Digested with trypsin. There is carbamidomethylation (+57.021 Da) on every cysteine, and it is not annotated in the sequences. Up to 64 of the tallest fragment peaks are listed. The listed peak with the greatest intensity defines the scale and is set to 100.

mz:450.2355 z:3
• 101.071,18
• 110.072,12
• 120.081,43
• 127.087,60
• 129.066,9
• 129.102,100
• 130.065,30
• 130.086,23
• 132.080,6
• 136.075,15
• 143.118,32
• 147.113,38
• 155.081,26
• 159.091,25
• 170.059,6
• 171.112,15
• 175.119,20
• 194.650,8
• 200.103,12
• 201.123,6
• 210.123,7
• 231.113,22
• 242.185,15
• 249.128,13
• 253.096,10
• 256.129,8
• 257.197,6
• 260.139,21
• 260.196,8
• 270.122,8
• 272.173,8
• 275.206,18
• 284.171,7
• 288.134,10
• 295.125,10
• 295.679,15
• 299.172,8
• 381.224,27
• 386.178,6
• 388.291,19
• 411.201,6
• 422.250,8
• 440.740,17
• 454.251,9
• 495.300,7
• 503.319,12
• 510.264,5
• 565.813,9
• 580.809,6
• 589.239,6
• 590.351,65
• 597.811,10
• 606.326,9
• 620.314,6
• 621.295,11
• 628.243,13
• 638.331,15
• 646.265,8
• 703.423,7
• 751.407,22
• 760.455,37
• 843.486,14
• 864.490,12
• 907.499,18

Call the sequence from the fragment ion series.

Precursor m/z 450.2355, charge 3+, neutral mass 1347.685 Da.

y series, read from the C-terminus, starting from water plus a proton (19.018):
y1 147.113: +128.095 = K
y2 275.206: +128.093 = K
y3 388.291: +113.085 = L/I
y4 503.319: +115.028 = D
y5 590.351: +87.032 = S
y7 760.455: +170.104 = a gap (could be A + V, or G + L/I, in either order)
y8 907.499: +147.044 = M(+15.99)
Subtracting the last y ion from MH+: 441.19 = residues not identified by this step

The b ladder begins at 1.007 (a proton) and is read from the N-terminus:
b2 155.081: +154.074 = a gap (could be G + P, in either order)
b3 256.129: +101.048 = T
b5 589.239: +333.110 = a gap (could be M(+15.99) + W, in either order)
b6 646.265: +57.026 = G

The complement of y 907.499 lies 186.07 from b 256.129: W
The complement of y 590.351 lies 113.08 from b 646.265: L/I

From these steps alone: <154.074>TWM(+15.99)GLSDLKK. Read L as L or I.

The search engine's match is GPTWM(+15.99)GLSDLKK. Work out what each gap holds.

GP accounts for the 154.074 gap (calc. 154.074).
The whole peptide comes to 1347.686 Da, against 1347.685 measured.

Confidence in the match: 0.99
Interpreted peaks: 147.113 y1+; 275.206 y2+; 388.291 y3+; 194.650 y3++; 503.319 y4+; 590.351 y5+; 295.679 y5++; 760.455 y7+; 907.499 y8+; 454.251 y8++; 597.811 y10++; 155.081 b2+; 256.129 b3+; 589.239 b5+; 646.265 b6+; 129.102 y1-H2O+; 130.086 y1-NH3+; 257.197 y2-H2O+; 422.250 y8-CH4SO++; 565.813 y10-CH4SO++; 127.087 a2+; 159.091 W immonium
Likely co-fragmented peptide: VAQWLIQEPHK, 3+, precursor 450.25. Ions: 171.112 b2+; 284.171 y2+; 299.172 b3+; 381.224 y3+; 510.264 y4+; 751.407 y6+; 864.490 y7+